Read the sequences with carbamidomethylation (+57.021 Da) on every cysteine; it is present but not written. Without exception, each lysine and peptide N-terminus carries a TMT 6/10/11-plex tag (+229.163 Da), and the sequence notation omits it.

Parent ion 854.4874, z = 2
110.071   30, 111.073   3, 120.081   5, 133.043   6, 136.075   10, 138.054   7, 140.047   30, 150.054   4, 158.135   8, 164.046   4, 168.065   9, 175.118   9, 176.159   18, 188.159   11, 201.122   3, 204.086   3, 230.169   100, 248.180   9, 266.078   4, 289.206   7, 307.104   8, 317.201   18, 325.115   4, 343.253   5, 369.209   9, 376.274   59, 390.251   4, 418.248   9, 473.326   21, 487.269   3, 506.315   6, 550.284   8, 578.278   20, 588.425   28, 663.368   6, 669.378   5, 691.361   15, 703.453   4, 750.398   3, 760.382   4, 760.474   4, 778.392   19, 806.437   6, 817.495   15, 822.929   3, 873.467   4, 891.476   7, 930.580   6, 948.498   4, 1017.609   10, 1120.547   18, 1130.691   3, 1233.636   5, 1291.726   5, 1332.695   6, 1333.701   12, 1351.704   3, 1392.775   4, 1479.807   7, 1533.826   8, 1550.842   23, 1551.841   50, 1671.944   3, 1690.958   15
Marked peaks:
| m/z | ion |
|---|---|
| 133.043 | Imm-C(cam) |
| 230.169 | cleaved tag |
| 289.206 | a1 |
| 317.201 | b1 |
| 376.274 | y1 |
| 390.251 | a2 |
| 418.248 | b2 |
| 550.284 | a3 |
| 578.278 | b3 |
| 588.425 | y3 |
| 663.368 | a4 |
| 691.361 | b4 |
| 703.453 | y4 |
| 750.398 | a5 |
| 760.382 | b5-H2O |
| 760.474 | y5 |
| 778.392 | b5 |
| 817.495 | y6 |
| 873.467 | b6-H2O |
| 891.476 | b6 |
| 930.580 | y7 |
| 948.498 | b7 |
| 1017.609 | y8 |
| 1120.547 | b9 |
| 1130.691 | y9 |
| 1233.636 | b10 |
| 1332.695 | b11 |
Potential peptides: {"STCLSLGGDLVK": "99%"}
Modified residues: only the fixed ones | Chemical formula: C68[13C]8H132N16[15N]2O23S | Precursor error: -2.3 ppm | Share of listed intensity explained: 52% | Bond coverage: 11 of 11 | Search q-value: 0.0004 | Neutral mass: 1706.960 Da | Residues whose order the peaks leave open: none

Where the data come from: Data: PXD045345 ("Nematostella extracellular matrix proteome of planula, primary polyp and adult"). Origin (species): Nematostella vectensis. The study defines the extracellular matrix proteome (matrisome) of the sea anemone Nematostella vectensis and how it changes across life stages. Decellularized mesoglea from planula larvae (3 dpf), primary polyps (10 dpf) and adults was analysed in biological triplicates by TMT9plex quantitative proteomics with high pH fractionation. Recorded for this sample: material: decellularized mesoglea (extracellular matrix). The peptides come from proteins digested with trypsin. These spectra were measured on Q Exactive.